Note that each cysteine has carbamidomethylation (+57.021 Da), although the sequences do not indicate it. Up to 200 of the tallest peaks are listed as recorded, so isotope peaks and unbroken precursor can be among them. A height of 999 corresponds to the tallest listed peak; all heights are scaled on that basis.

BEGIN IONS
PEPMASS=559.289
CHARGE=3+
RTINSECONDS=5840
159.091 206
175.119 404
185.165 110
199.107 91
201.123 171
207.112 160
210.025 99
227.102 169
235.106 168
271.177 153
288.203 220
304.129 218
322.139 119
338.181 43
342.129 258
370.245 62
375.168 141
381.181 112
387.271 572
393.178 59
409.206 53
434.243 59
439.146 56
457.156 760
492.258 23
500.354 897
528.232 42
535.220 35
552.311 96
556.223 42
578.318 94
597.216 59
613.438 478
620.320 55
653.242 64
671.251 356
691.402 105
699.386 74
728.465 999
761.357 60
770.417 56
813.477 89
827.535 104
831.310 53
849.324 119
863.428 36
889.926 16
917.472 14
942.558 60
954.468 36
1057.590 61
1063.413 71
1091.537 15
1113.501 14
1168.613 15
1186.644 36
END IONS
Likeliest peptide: YASAPEDDVDILVIR
ID confidence: high
Mods: none | Elemental formula: C74H118N18O26 | Bond coverage: 12 of 14 | Neutral mass: 1674.845 Da | Residues whose order the peaks leave open: Y1-A2, P5-E6
Peak annotations:
y6 728.465
y4 500.354
internal-PEDD 457.156
y3 387.271
y5 613.438
y1 175.119
internal-PEDDVD 671.251
internal-PED 342.129
y2 288.203
b3-H2O 304.129
internal-PE 227.102
b2 235.106
a2 207.112
y2-NH3 271.177
b4-H2O 375.168
b3 322.139
b8 849.324
y7 827.535
internal-PE-CO 199.107
b10 1063.413
y3-NH3 370.245
y9 1057.590
y8 942.558
b4 393.178
b8-H2O 831.310
internal-PEDDV 556.223
y10-H2O 1168.613

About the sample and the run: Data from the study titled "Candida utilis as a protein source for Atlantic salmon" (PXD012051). Species of origin: Salmo salar. The sample: material: blood plasma. Digested with trypsin. MS/MS acquired on Q Exactive.